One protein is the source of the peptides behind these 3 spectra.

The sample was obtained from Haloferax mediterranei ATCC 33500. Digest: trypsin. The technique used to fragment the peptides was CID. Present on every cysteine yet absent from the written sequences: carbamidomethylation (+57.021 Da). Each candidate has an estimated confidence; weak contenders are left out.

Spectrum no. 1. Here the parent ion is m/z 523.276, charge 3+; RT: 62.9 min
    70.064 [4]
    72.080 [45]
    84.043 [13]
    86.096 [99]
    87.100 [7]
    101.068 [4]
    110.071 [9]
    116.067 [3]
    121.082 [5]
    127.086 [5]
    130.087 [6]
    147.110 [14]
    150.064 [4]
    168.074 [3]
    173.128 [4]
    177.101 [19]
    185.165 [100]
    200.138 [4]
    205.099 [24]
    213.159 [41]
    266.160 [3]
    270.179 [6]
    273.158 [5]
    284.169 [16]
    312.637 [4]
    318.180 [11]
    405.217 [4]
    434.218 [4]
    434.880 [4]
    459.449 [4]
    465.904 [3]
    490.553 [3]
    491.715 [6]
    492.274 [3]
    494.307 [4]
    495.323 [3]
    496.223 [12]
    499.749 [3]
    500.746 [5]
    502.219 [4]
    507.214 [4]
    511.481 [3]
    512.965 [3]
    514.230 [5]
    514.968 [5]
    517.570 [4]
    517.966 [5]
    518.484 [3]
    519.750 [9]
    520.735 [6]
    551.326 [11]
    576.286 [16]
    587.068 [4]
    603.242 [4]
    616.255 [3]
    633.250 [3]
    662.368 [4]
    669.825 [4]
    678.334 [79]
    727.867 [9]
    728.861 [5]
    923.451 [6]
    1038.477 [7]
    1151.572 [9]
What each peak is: 147.110 y_1; 284.169 y_2; 494.307 y_4; 551.326 y_5; 923.451 y_8; 1038.477 y_9; 519.750 y_9^2; 1151.572 y_10; 576.286 y_10^2; 678.334 y_12^2; 727.867 y_13^2; 213.159 b_2; 270.179 b_3; 130.087 y_1-NH3; 266.160 y_2-H2O; 662.368 y_6-NH3; 669.825 y_12-NH3^2; 185.165 a_2; 318.180 int(GFL); 70.064 Imm-P; 72.080 Imm-V; 84.043 Imm-E-H2O; 86.096 Imm-L/I; 110.071 Imm-H; 87.100 Imm-L/I+i
Possible peptides:
* LVGFLDDEQGPIHK (confident, 99%)

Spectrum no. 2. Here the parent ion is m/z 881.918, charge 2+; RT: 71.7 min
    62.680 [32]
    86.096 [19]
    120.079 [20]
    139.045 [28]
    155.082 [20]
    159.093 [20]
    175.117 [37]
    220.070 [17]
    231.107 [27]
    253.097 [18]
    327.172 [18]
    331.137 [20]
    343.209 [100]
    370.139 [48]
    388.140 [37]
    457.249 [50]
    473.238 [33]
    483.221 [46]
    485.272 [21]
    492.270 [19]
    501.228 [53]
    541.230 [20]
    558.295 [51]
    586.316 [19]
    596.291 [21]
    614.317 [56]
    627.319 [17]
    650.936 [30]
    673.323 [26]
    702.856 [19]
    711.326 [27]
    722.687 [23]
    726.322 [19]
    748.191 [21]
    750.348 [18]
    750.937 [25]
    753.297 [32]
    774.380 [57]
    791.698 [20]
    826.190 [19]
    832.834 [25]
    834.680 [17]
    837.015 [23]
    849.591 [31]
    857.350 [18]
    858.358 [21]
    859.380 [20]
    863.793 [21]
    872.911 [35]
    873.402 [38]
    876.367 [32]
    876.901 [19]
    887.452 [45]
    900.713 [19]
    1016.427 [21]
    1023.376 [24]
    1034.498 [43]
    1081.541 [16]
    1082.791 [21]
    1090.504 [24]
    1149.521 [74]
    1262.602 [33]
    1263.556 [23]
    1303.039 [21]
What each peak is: 175.117 y_1; 343.209 y_3; 457.249 y_4; 558.295 y_5; 673.323 y_6; 774.380 y_7; 887.452 y_8; 1034.498 y_9; 1149.521 y_10; 1262.602 y_11; 388.140 b_5; 501.228 b_6; 614.317 b_7; 876.367 b_9; 1090.504 b_11; 370.139 b_5-H2O; 483.221 b_6-H2O; 711.326 b_8-H2O; 858.358 b_9-H2O; 586.316 a_7; 872.911 parent-H2O^2; 873.402 parent-NH3^2; 86.096 Imm-L/I
Possible peptides:
* GGGSELLDM(+15.99)LTDTNPAR (confident, 99%)

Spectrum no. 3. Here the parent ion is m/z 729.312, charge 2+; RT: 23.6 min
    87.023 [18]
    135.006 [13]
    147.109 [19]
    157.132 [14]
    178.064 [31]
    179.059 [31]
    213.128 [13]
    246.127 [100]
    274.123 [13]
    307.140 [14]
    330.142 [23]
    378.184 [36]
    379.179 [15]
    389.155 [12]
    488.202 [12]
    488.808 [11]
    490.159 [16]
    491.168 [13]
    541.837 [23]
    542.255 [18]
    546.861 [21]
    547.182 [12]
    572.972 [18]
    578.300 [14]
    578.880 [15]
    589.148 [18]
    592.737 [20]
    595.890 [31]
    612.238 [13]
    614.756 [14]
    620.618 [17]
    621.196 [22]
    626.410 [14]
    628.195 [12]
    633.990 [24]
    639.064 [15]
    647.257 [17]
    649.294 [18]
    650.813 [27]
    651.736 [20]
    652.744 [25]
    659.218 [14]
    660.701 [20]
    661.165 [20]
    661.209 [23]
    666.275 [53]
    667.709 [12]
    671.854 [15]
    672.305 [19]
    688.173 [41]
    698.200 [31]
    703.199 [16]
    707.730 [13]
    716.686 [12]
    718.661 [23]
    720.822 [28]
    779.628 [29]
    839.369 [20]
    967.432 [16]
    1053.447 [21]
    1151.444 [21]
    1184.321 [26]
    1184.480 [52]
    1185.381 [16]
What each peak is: 307.140 y_2; 378.184 y_3; 578.300 y_5; 839.369 y_7; 967.432 y_8; 1184.480 y_10; 592.737 y_10^2; 649.294 y_11^2; 274.123 b_2; 491.168 b_4; 1151.444 b_10; 246.127 a_2
Possible peptides:
* CIGCQTCTVACK (fairly confident, 90%)

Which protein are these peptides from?
Respiratory nitrate reductase subunit beta (narH, I3R9M8).

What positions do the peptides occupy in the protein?
CIGCQTCTVACK (29-40), LVGFLDDEQGPIHK (239-252), GGGSELLDMLTDTNPAR (326-342).

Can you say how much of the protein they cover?
43/352 residues (12%).